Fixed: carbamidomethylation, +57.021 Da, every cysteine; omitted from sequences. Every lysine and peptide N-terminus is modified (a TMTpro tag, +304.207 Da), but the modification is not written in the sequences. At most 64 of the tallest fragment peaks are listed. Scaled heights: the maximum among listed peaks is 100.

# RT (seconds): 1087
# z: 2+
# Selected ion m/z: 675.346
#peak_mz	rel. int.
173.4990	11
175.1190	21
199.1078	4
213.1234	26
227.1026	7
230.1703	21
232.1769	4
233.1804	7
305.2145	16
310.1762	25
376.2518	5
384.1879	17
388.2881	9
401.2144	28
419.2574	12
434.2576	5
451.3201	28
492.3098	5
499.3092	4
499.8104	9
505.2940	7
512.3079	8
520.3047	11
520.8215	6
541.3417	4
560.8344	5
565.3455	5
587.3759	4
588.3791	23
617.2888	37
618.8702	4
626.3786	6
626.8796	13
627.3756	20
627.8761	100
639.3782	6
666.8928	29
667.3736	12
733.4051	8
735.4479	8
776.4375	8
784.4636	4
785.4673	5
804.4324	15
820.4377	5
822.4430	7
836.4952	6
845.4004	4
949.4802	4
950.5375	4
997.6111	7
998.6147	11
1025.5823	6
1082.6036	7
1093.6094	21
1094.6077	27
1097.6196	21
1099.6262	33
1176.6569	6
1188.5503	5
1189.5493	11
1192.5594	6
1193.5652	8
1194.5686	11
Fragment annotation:
175.1190 y1
305.2145 cleaved tag
376.2518 b1
384.1879 y3-NH3
401.2144 y3
505.2940 b2
617.2888 y5
733.4051 b4
820.4377 b5
845.4004 y7
949.4802 b6
Peptide: AELDSEPER, probability 99%
Modified residues: only the fixed ones
Backbone bonds with an ion: 6 of 8
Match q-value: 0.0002
Taxon: Rattus norvegicus
Stretches of unproven order: L3-D4, P7-E8

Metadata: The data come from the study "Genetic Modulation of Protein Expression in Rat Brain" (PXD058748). The sample originates from Rattus norvegicus. The sample: material: whole brain. Cleavage enzyme: trypsin. Tandem mass spectra were obtained on Orbitrap Fusion by means of HCD fragmentation.